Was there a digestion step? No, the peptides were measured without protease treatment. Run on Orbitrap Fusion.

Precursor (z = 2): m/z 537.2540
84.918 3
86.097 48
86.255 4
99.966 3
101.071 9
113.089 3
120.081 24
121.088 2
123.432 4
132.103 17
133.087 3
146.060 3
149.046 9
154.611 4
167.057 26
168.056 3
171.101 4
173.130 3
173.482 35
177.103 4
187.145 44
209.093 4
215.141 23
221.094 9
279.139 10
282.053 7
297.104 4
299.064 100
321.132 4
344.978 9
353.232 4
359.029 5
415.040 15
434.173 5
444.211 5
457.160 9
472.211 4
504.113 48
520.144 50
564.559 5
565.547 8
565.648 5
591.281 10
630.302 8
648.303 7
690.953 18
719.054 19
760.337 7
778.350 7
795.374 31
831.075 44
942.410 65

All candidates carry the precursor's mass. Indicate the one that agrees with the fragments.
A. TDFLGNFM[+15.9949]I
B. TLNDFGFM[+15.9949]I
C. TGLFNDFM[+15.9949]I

Answer: B
b and y ions matched: 5 for A, 9 for B and 5 for C.

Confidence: 0.99
Peaks accounted for: 942.410: b8; 86.097: imm L/I; 187.145: a2; 795.374: b7; 120.081: imm F; 215.141: b2; 132.103: y1; 279.139: y2; 591.281: b5; 630.302: y5; 648.303: b6; 778.350: b7-NH3; 444.211: b4; 434.173: NDFG internal